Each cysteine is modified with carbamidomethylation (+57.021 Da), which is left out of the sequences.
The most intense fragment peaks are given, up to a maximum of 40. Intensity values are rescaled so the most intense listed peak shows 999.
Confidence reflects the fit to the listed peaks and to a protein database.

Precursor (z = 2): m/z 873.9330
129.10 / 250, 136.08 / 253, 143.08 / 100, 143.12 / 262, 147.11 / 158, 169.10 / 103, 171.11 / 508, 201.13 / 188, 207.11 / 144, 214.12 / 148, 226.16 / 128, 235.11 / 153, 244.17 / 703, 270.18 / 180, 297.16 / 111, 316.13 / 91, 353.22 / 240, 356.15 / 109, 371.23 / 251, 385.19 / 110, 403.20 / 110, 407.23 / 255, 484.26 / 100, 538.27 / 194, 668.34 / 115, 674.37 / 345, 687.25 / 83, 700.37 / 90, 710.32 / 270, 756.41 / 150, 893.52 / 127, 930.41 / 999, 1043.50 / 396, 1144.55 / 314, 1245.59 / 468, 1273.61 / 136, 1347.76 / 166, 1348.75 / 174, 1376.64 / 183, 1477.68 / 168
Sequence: AVVTMTTLGYGDMYPK (high, 99%)
PTMs: none
Calculated mass: 1745.8368 Da
Bonds covered: 12 of 15
Peak annotations:
- 930.41: y8
- 244.17: y2
- 171.11: b2
- 1245.59: y11
- 1043.50: y9
- 1144.55: y10
- 710.32: y6
- 143.12: a2
- 407.23: y3
- 136.08: immonium Y
- 371.23: b4
- 129.10: y1-H2O
- 353.22: b4-H2O
- 538.27: y4
- 201.13: int VT
- 1376.64: y12
- 270.18: b3
- 1477.68: y13
- 147.11: y1
- 226.16: y2-H2O
- 484.26: b5-H2O

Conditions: The sample derives from Homo sapiens. How were the ions fragmented? By HCD.